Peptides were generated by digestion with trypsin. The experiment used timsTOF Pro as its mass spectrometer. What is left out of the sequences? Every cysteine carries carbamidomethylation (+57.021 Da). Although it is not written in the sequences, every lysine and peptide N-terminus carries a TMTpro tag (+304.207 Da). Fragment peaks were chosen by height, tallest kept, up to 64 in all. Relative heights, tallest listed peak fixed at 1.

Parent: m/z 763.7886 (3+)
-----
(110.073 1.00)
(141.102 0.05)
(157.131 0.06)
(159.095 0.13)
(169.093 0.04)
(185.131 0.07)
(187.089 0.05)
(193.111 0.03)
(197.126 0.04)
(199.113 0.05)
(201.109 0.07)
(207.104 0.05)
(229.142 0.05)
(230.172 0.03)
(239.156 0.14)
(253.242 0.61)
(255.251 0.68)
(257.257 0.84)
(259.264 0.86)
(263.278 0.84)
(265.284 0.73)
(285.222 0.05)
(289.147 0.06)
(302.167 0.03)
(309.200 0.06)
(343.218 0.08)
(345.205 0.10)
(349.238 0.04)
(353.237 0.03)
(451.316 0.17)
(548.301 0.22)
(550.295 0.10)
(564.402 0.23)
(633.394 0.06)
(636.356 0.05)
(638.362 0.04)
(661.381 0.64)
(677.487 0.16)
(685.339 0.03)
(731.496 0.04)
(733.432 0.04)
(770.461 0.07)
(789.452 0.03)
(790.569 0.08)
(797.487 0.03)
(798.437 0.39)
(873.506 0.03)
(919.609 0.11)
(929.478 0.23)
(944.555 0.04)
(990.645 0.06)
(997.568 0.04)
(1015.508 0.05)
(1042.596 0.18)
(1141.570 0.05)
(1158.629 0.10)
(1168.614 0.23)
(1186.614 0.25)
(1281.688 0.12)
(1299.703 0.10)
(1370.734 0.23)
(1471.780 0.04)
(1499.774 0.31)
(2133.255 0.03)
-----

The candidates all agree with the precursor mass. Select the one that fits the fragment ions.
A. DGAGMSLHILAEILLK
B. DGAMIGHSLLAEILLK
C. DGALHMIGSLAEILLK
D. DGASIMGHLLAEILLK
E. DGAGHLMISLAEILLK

Candidate C: DGALHMIGSLAEILLK. Ion matches (b and y): 11 for A, 11 for B, 15 for C, 11 for D and 12 for E.

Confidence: 0.99
Assignments: 451.316 = y1, 564.402 = y2, 677.487 = y3, 790.569 = y4, 919.609 = y5, 990.645 = y6, 548.301 = b3, 661.381 = b4, 798.437 = b5, 929.478 = b6, 550.295 = b8(2+), 1186.614 = b9, 1299.703 = b10, 1370.734 = b11, 1499.774 = b12, 1168.614 = b9-18, 1281.688 = b10-18, 1471.780 = a12, 110.073 = immonium H